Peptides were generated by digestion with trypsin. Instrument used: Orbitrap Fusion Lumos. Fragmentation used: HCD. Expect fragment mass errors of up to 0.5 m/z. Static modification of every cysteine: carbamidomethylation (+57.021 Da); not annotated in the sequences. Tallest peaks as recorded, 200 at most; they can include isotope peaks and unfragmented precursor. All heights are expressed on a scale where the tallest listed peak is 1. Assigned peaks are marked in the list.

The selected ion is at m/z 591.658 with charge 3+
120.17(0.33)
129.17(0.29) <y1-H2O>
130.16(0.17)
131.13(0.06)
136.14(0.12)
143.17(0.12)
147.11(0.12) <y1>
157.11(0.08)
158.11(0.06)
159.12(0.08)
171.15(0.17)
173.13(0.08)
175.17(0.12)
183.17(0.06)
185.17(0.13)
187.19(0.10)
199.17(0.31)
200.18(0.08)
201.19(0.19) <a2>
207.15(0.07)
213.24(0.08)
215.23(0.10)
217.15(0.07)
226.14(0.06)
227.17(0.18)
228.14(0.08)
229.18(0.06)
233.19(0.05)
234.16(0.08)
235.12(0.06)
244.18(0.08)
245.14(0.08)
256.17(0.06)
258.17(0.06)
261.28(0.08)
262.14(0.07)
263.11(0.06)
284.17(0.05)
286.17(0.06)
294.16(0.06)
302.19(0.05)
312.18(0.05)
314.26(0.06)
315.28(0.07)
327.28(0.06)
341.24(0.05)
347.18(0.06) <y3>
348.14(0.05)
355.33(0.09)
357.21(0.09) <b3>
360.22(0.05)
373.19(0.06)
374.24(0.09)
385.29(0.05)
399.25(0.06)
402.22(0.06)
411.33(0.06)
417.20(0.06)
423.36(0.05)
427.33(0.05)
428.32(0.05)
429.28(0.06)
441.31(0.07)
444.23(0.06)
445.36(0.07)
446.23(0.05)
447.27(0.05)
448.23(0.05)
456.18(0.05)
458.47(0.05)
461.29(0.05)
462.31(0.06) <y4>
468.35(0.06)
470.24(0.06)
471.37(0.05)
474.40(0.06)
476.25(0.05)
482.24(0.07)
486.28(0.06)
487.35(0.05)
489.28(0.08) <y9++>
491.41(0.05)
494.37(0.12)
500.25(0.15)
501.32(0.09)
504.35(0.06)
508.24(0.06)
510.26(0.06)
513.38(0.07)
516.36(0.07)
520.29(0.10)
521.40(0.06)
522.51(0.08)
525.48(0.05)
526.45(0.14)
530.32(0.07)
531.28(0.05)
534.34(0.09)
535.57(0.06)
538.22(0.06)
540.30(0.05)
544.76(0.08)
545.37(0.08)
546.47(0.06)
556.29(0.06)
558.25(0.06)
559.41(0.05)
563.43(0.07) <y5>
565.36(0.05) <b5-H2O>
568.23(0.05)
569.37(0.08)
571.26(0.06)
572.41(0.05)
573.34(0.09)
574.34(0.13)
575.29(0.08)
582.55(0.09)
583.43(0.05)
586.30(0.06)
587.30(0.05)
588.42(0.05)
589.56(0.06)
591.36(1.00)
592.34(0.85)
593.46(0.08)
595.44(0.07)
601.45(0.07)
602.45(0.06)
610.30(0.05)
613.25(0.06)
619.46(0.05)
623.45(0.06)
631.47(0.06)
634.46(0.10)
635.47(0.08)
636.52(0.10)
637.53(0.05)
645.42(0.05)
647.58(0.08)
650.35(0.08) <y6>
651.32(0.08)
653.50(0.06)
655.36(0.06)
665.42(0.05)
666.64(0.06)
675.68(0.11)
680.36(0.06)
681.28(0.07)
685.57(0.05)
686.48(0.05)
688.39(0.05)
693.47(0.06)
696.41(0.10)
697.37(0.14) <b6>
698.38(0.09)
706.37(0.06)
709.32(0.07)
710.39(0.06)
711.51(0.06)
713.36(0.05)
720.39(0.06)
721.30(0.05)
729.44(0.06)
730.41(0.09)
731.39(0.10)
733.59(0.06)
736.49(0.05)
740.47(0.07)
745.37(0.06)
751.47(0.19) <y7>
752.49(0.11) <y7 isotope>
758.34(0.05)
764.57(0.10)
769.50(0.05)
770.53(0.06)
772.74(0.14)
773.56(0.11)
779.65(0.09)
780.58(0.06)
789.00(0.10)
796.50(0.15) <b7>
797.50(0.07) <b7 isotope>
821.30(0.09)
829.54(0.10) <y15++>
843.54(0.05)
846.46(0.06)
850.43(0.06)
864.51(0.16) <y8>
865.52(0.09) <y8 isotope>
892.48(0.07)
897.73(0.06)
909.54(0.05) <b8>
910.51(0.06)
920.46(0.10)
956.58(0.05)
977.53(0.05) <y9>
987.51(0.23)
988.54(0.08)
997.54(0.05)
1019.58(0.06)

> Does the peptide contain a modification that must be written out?
No, none.

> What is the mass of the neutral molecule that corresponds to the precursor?
1771.952 Da, from (m/z − 1.00728) × 3.

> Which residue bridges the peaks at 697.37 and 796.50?
Delta = 99.13; match: valine (V) (residue mass 99.07).

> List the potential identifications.
DLKPENVLLTSTDSIK 99%